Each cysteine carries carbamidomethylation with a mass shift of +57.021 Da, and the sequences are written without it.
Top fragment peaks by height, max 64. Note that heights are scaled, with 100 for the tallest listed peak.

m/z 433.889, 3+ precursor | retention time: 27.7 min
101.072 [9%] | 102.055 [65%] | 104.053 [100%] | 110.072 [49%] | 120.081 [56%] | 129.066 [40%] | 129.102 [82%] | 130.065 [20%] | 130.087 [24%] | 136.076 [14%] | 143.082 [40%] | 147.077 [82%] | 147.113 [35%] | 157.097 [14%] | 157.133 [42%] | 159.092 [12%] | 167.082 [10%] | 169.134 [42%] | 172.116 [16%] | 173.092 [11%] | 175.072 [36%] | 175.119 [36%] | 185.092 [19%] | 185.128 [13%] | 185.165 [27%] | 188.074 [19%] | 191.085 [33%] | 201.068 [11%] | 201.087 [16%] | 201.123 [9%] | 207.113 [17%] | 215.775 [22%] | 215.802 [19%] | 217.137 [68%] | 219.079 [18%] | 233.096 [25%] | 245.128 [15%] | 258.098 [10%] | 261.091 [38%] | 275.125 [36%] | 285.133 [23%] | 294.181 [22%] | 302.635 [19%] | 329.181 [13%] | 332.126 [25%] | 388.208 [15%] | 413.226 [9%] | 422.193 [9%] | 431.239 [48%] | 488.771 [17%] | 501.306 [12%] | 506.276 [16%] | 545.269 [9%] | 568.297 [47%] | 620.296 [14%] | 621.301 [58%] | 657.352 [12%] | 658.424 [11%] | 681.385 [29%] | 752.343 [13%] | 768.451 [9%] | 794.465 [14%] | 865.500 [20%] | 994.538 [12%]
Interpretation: SSMEALIHHFK 99%
Modified residues: none; Calculated mass: 1298.6441 Da; Matched intensity: 46%; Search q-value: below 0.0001; Species: Echinococcus multilocularis; Order not fixed by the main ion series: none
Annotated peaks:
ion	m/z
y1 +K	147.113
y2 +F	294.181
y3 +H	431.239
y4 +H	568.297
y5 +I	681.385
y6 +L	794.465
y7 +A	865.500
y8 +E	994.538
b2 +SS	175.072
y1-H2O	129.102
y1-NH3	130.087
y3-H2O	413.226
y8-H2O²⁺	488.771
a2	147.077
int(MEA)	332.126
int(IHH)	388.208
int(HHF)	422.193
imm. E	102.055
imm. M	104.053
imm. H	110.072
imm. F	120.081

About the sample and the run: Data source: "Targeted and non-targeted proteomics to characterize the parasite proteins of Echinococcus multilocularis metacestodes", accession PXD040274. In terms of species, the sample is from Echinococcus multilocularis. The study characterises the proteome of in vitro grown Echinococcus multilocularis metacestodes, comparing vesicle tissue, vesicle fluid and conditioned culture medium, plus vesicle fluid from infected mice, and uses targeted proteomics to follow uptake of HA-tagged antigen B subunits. Proteins were cut into peptides with trypsin. Fragmentation by HCD.